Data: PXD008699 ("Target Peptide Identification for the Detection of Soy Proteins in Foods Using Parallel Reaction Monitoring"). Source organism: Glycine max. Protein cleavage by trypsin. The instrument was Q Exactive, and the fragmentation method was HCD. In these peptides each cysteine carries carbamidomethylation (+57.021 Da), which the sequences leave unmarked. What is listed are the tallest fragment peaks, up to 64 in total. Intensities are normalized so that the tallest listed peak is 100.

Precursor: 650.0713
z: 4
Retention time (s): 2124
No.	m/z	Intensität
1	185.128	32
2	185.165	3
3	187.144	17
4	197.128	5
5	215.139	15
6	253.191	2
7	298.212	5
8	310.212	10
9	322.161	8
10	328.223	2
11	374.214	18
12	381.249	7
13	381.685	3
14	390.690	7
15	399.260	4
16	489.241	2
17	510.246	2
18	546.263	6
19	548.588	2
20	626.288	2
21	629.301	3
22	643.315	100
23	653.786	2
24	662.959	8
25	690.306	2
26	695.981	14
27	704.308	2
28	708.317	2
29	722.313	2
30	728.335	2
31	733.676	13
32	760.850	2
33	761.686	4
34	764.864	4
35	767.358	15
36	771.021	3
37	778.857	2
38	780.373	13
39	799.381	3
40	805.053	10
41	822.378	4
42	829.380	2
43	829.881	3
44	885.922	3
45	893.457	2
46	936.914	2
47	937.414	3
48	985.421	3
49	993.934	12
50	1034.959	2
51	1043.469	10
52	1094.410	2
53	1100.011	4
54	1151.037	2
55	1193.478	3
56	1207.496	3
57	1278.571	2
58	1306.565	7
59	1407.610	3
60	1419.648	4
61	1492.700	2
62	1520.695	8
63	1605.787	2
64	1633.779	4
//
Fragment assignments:
185.128 b2
187.144 int. LT-28
197.128 int. LT-18
215.139 int. LT
298.212 b3
310.212 int. ILT-18
322.161 y6^2
328.223 int. ILT
374.214 y3
381.249 b4-18
381.685 y7-18^2
390.690 y7^2
399.260 b4
489.241 y4
510.246 y13^3
546.263 y5
548.588 y14^3
626.288 y6-17
629.301 y11^2
643.315 y6
662.959 y17^3
695.981 y18^3
733.676 y19^3
764.864 y13^2
767.358 y20^3
780.373 y7
805.053 y21^3
822.378 y14^2
893.457 y8
936.914 y16^2
937.414 y16^2 M+1
985.421 y17-17^2
993.934 y17^2
1034.959 y18-17^2
1043.469 y18^2
1100.011 y19^2
Rank 1: AILTLVNNDDRDSYNLHPGDAQR
Reliability: 99%
PTMs: none | Calculated monoisotopic mass: 2596.2630 Da | Error: -2.7 ppm | Matched intensity: 82% | Residues the ladder does not order: A1-I2, N8-D9, R11-D12, S13-N15, A21-R23